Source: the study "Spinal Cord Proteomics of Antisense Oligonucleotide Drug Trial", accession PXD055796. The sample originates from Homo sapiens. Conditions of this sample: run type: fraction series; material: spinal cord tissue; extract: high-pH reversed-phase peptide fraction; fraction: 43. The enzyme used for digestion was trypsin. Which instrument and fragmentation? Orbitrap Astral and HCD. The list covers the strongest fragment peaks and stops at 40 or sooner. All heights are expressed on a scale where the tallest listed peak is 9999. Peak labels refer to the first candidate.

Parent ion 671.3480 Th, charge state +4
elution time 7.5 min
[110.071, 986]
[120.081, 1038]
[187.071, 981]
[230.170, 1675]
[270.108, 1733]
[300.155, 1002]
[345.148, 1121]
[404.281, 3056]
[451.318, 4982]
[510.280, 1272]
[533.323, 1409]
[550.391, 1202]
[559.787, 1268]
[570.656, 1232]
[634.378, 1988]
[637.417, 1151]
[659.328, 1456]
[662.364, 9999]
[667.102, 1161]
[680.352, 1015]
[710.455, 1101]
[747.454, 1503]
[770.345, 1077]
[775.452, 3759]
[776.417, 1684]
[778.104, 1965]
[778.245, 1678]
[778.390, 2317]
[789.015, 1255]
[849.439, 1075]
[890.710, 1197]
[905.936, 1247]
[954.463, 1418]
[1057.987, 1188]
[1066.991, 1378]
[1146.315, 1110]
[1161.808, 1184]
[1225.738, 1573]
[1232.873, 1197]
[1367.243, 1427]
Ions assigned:
m/z 110.071: immonium H
m/z 120.081: immonium F
m/z 270.108: int. PGD
m/z 404.281: b1
m/z 451.318: y1
m/z 533.323: b2
m/z 550.391: y2
m/z 637.417: y3
m/z 662.364: b3
m/z 747.454: a4
m/z 775.452: b4
m/z 905.936: y14(2+)
m/z 954.463: y15(2+)
m/z 1057.987: b17-H2O(2+)
m/z 1066.991: b17(2+)
Best hit: (tmtpro)-VEELPGDSGVEFTHDESVK(tmtpro)
Estimated confidence: 99%
Modifications: a TMTpro tag on the N-terminus and a TMTpro tag on K19 | Molecular formula: C105[13C]14H186N24[15N]4O41 | Precursor mass error: -2.0 ppm | Matched intensity: 51% | Backbone bonds with an ion: 8 of 18 | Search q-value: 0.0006 | Residues the ladder does not order: G6-E16